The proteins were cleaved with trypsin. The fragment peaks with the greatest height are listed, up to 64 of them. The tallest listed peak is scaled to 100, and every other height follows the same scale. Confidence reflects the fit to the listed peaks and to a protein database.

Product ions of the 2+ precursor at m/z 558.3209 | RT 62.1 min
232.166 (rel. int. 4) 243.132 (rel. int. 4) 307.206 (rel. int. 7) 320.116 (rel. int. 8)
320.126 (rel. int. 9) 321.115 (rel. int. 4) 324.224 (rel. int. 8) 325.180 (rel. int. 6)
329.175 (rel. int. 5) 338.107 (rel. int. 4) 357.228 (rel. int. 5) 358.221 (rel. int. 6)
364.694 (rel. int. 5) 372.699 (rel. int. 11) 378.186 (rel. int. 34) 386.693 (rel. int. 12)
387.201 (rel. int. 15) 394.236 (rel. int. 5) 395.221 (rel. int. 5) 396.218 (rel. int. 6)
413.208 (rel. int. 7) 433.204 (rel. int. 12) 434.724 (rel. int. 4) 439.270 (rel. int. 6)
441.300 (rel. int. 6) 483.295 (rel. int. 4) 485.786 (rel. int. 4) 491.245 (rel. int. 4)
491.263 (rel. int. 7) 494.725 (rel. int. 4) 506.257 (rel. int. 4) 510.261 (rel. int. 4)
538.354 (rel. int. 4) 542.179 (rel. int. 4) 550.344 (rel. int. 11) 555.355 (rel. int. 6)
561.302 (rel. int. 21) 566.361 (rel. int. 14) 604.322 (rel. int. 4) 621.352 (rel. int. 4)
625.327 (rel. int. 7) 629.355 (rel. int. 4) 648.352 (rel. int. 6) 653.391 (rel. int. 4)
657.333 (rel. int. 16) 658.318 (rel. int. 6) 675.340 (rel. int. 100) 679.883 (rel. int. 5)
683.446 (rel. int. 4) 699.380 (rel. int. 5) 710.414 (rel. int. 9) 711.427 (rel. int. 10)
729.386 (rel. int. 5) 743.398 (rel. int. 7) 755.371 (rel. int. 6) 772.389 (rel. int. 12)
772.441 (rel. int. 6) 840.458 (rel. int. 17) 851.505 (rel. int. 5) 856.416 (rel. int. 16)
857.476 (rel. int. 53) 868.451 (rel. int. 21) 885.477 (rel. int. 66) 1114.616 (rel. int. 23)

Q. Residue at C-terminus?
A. V, valine.

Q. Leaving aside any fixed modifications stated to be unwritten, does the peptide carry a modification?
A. No, none to report.

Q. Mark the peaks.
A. b3 at 320.13, internal-PLL at 324.22, b6-H2O++ at 329.18, b7-NH3++ at 378.19, b7++ at 386.69, b4 at 433.20, b8-NH3++ at 434.72, y4 at 441.30, b9-NH3++ at 491.26, y5 at 555.36, b5 at 561.30, b6-H2O at 657.33, b6-NH3 at 658.32, b6 at 675.34, y6 at 683.45, b7-NH3 at 755.37, b7 at 772.39, b8-NH3 at 868.45, b8 at 885.48

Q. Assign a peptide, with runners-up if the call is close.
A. FGDLKNPLLV
Assignment confidence: 99%

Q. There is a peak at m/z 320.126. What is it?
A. m/z 320.126 represents b3, namely the first 3 residues (FGD), charge 1+.

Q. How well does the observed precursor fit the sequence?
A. A theoretical m/z of 558.3266 puts the error at -10.2 ppm.